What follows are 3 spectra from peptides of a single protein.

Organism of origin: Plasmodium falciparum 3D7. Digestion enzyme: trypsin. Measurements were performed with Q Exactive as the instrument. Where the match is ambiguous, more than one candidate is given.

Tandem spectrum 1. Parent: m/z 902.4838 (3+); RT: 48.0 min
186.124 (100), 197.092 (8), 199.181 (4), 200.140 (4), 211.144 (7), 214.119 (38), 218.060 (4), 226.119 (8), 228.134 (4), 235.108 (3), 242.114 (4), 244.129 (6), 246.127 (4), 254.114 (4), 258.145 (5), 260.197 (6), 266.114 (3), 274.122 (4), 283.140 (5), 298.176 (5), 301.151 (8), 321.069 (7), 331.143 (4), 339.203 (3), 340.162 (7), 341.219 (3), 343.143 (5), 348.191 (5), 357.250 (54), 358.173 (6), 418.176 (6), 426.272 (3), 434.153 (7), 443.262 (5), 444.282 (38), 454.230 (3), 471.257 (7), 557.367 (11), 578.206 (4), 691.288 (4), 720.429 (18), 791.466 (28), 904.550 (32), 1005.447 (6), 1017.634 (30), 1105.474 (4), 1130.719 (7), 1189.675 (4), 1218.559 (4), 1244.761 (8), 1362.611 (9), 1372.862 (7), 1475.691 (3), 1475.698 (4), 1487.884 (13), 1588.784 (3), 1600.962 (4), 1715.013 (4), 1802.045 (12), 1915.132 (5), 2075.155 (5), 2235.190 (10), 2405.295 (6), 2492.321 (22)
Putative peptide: NVSGLC(cam)C(cam)LSNIDKNIIIAYLSPIK (prob. 0.99)
Assignments:
* 260.197 = y2
* 357.250 = y3
* 444.282 = y4
* 557.367 = y5
* 720.429 = y6
* 791.466 = y7
* 904.550 = y8
* 1017.634 = y9
* 1130.719 = y10
* 1244.761 = y11
* 1372.862 = y12
* 1487.884 = y13
* 1600.962 = y14
* 1715.013 = y15
* 1802.045 = y16
* 1915.132 = y17
* 2075.155 = y18
* 2235.190 = y19
* 2405.295 = y21
* 2492.321 = y22
* 214.119 = b2
* 301.151 = b3
* 358.173 = b4
* 471.257 = b5
* 1105.474 = b10
* 1218.559 = b11
* 426.272 = y4-18
* 197.092 = b2-17
* 283.140 = b3-18
* 340.162 = b4-18
* 454.230 = b5-17
* 186.124 = a2
* 443.262 = a5
* 200.140 = int. NI-28
* 211.144 = int. PI
* 228.134 = int. NI
* 235.108 = int. AY
* 244.129 = int. DK
* 246.127 = int. LC(cam)-28
* 258.145 = int. SGL
* 274.122 = int. LC(cam)
* 298.176 = int. LSP
* 321.069 = int. C(cam)C(cam)
* 331.143 = int. GLC(cam)
* 341.219 = int. NII
* 348.191 = int. IAY
* 418.176 = int. SGLC(cam)
* 434.153 = int. LC(cam)C(cam)

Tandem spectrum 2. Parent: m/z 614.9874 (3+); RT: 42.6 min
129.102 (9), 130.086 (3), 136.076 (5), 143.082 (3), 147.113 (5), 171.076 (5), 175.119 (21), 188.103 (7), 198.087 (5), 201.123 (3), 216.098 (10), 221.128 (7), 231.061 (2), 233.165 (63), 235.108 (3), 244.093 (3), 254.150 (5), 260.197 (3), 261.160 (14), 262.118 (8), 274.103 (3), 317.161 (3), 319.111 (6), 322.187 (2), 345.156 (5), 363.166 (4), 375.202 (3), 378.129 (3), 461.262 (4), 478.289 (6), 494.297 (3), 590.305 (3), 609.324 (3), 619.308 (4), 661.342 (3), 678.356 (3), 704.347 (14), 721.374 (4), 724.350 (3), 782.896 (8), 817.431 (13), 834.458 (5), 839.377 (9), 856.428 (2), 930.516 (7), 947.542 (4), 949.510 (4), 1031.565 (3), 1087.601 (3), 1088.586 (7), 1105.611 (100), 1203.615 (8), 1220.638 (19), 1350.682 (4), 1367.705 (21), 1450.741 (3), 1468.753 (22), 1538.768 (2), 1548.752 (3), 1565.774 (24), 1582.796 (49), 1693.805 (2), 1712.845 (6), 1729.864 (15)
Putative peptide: LFNTFDGTLLNEFRR (prob. 0.99)
Assignments:
* 175.119 = y1
* 478.289 = y3
* 721.374 = y5
* 834.458 = y6
* 947.542 = y7
* 1105.611 = y9
* 1220.638 = y10
* 1367.705 = y11
* 1468.753 = y12
* 1582.796 = y13
* 1729.864 = y14
* 261.160 = b2
* 375.202 = b3
* 461.262 = y3-17
* 590.305 = y4-17
* 704.347 = y5-17
* 817.431 = y6-17
* 930.516 = y7-17
* 1031.565 = y8-17
* 1087.601 = y9-18
* 1088.586 = y9-17
* 1203.615 = y10-17
* 1350.682 = y11-17
* 1450.741 = y12-18
* 1565.774 = y13-17
* 782.896 = y13-18^2+
* 1712.845 = y14-17
* 856.428 = y14-18^2+
* 233.165 = a2
* 188.103 = int. NT-28
* 198.087 = int. NT-18
* 216.098 = int. NT
* 244.093 = int. NE
* 262.118 = int. FN
* 274.103 = int. DGT
* 345.156 = int. FNT-18
* 363.166 = int. FNT

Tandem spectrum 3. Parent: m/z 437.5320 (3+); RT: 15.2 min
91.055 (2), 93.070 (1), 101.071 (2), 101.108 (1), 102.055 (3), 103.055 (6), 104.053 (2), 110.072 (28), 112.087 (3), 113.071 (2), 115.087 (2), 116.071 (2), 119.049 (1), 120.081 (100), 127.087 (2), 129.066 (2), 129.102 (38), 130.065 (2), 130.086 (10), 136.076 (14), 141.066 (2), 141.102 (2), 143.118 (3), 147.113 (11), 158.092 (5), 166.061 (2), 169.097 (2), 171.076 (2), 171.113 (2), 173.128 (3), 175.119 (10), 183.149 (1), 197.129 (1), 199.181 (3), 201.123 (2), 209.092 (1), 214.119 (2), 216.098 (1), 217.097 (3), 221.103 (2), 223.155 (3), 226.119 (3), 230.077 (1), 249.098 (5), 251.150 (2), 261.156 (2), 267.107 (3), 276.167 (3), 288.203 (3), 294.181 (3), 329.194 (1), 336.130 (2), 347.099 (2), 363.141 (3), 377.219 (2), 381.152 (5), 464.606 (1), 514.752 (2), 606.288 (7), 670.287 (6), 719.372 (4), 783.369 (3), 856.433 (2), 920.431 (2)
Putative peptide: FNEHIGGDM(ox)FK (prob. 0.99)
Assignments:
* 147.113 = y1
* 294.181 = y2
* 670.287 = y6
* 783.369 = y7
* 920.431 = y8
* 129.102 = y1-18
* 130.086 = y1-17
* 377.219 = y3-64
* 606.288 = y6-64
* 719.372 = y7-64
* 856.433 = y8-64
* 143.118 = int. IG-28
* 171.113 = int. IG
* 223.155 = int. HI-28
* 230.077 = int. GGD
* 249.098 = int. EH-18
* 251.150 = int. HI
* 267.107 = int. EH
* 363.141 = int. NEH-18
* 381.152 = int. NEH
* 101.108 = Imm-K
* 102.055 = Imm-E
* 104.053 = Imm-M
* 110.072 = Imm-H
* 120.081 = Imm-F

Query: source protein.
Autophagy-related protein 18 (PF3D7_1012900, Q8IJR6).

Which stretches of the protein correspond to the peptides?
NVSGLCCLSNIDKNIIIAYLSPIK (140-163), LFNTFDGTLLNEFRR (225-239), FNEHIGGDMFK (363-373).

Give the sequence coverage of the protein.
Coverage 13% (50/380 residues).